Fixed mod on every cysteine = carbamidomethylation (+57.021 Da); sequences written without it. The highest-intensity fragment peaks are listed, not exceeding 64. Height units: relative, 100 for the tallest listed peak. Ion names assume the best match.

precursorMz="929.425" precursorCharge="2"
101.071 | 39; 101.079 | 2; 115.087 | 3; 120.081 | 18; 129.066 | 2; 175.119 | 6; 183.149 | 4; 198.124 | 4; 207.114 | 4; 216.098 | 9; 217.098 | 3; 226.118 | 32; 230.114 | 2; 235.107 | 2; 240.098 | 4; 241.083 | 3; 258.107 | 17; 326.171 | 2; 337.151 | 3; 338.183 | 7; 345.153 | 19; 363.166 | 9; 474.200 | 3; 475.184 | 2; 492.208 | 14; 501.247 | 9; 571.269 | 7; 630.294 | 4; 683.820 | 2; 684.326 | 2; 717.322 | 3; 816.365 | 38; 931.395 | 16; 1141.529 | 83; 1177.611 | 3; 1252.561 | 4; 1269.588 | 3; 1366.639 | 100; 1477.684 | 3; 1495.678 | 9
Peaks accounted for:
* 101.071 = imm(Q)
* 120.081 = imm(F)
* 175.119 = y1
* 198.124 = internal PQ-CO
* 207.114 = a2
* 216.098 = internal SQ
* 217.098 = b2-H2O
* 226.118 = internal PQ
* 230.114 = internal QE-CO
* 235.107 = b2
* 240.098 = internal QE-H2O
* 258.107 = internal QE
* 326.171 = internal PID
* 338.183 = y2
* 345.153 = b3-H2O
* 363.166 = b3
* 474.200 = b4-H2O
* 475.184 = b4-NH3
* 492.208 = b4
* 501.247 = y3
* 571.269 = y8^2+
* 630.294 = y4
* 683.820 = y10^2+
* 684.326 = y10^2+ M+1
* 717.322 = b6
* 816.365 = y5
* 931.395 = y6
* 1141.529 = y8
* 1252.561 = y9-NH3
* 1269.588 = y9
* 1366.639 = y10
* 1477.684 = y11-H2O
* 1495.678 = y11
Matches:
1. FSQEPQPIDWEYYR | 99%
PTMs: none
Molecular formula: C87H116N20O26
Calculated mass: 1856.8370 Da
Cleavages seen: 11 of 13
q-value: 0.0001
Precursor neutral mass: 1856.835 Da

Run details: Digested with trypsin. Instrument used: Q Exactive.